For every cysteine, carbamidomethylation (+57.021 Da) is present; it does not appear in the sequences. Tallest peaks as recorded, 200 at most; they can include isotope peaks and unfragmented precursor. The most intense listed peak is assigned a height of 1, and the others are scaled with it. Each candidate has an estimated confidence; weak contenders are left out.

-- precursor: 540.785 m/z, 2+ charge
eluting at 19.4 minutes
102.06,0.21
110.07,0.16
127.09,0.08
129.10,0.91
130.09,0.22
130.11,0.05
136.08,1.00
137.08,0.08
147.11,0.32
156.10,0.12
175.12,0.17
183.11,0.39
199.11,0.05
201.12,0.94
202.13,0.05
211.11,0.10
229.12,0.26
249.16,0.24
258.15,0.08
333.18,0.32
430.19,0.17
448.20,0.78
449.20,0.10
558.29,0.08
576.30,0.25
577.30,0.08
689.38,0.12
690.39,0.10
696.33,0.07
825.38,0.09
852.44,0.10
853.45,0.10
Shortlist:
- EVYIKN[+0.9840]GEK: 99%
Modifications: deamidation on N6 | Chemical formula: C48H77N11O17 | Calculated mass: 1079.5499 Da | Intensity explained: 81% | Bonds covered: 6 of 8 | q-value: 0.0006 | Neutral mass: 1079.555 Da
What each peak is:
102.06	a1
129.10	y1-H2O
130.09	y1-NH3
130.11	y1-H2O isotope
136.08	immonium Y
137.08	immonium Y isotope
147.11	y1
201.12	a2
202.13	a2 isotope
211.11	b2-H2O
229.12	b2
258.15	y2-H2O
333.18	y3
430.19	y4-H2O
448.20	y4
558.29	y5-H2O
576.30	y5
577.30	y5 isotope
689.38	y6
690.39	y6 isotope
852.44	y7
853.45	y7 isotope

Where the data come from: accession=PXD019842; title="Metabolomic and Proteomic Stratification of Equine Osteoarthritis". The biological source of the sample is Equus caballus. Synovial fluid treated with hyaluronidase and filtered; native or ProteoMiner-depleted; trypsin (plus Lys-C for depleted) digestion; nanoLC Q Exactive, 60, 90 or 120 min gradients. The protein sample was treated with trypsin for digestion. The mass spectrometer used for acquisition was Q Exactive.